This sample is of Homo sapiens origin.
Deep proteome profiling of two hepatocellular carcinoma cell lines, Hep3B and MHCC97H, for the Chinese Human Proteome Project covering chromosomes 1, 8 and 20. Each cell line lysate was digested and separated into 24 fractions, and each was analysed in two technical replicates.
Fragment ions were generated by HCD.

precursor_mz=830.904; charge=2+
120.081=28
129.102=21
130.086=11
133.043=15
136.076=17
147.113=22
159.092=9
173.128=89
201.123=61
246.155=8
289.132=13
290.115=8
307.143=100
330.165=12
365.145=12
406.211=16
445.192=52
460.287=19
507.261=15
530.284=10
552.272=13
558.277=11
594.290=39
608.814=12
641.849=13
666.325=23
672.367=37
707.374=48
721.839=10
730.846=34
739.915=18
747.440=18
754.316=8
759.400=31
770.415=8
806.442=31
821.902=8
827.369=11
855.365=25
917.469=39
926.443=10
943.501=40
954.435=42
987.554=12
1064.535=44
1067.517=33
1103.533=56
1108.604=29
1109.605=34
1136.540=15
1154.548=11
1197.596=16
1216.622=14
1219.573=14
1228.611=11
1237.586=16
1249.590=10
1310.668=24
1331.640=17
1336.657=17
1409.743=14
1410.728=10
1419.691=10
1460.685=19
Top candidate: SIEDIC[Carbamidomethyl]HVLSTVC[Carbamidomethyl]K
ID confidence: almost certain, 99%
Molecular formula: C69H117N19O24S2; Calculated mass: 1659.7960 Da; Backbone bonds with an ion: 12 of 13; Protein match: Replication factor C subunit 3 (RFC3, P40938); Location: 188-201; Measured neutral mass: 1659.793 Da
Labelled peaks: 129.102 = y1-H2O+; 130.086 = y1-NH3+; 133.043 = immonium C(cam); 147.113 = y1+; 173.128 = a2+; 201.123 = b2+; 289.132 = y2-H2O+; 290.115 = y2-NH3+; 307.143 = y2+; 330.165 = b3+; 406.211 = y3+; 445.192 = b4+; 507.261 = y4+; 530.284 = a5+; 552.272 = y9++; 558.277 = b5+; 594.290 = y5+; 608.814 = y10++; 666.325 = y11++; 707.374 = y6+; 721.839 = y12-H2O++; 730.846 = y12++; 806.442 = y7+; 821.902 = prec-H2O++; 827.369 = a7+; 855.365 = b7+; 926.443 = a8+; 943.501 = y8+; 954.435 = b8+; 1067.517 = b9+; 1103.533 = y9+; 1136.540 = b10-H2O+; 1154.548 = b10+; 1216.622 = y10+; 1237.586 = b11-H2O+; 1331.640 = y11+; 1336.657 = b12-H2O+; 1460.685 = y12+